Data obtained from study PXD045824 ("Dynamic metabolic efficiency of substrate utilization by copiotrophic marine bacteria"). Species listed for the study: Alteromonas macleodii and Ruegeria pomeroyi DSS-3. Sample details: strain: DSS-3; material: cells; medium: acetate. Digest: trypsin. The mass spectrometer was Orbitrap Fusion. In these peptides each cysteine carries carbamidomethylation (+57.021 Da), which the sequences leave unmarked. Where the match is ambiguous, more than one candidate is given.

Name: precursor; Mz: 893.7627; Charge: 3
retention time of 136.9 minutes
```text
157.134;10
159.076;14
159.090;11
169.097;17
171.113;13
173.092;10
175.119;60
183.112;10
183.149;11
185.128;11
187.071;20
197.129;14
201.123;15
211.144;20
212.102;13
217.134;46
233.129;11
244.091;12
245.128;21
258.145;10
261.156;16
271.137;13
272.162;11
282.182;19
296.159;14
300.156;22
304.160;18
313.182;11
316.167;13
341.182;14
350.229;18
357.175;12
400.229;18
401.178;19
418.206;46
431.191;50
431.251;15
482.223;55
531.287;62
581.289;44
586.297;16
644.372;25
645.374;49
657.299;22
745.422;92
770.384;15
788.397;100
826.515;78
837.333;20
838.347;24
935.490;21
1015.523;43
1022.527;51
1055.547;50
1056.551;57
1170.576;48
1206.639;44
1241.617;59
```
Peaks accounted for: 175.119 [y1 +R] | 304.160 [y2 +E] | 418.206 [y3 +N] | 531.287 [y4 +L] | 644.372 [y5 +L] | 745.422 [y6 +T] | 1055.547 [y8 +YF] | 1170.576 [y9 +D] | 1241.617 [y10 +A] | 159.076 [b2 +TG] | 788.397 [b9] | 401.178 [b4-H2O] | 657.299 [b8-H2O] | 770.384 [b9-H2O] | 244.091 [int(ADG)] | 316.167 [int(PFA)] | 357.175 [int(LNE)] | 431.191 [int(PFAD)] | 1056.551 [y8 iso1]
Match: TGPYAAGGIPFADGYADYFTLLNER
Match confidence: 90%
Other candidates: none close
PTMs: none; Molecular formula: C124H175N29O38; Matched intensity: 47%; Bond coverage: 11 of 24; Source protein: Branched-chain amino acid ABC transporter, periplasmic branched-chain amino acid binding protein, putative (SPO3291, Q5LNC1); Position in protein: 32-56; Residues whose order the peaks leave open: T1-G2, P3-I9, P10-Y15, Y18-F19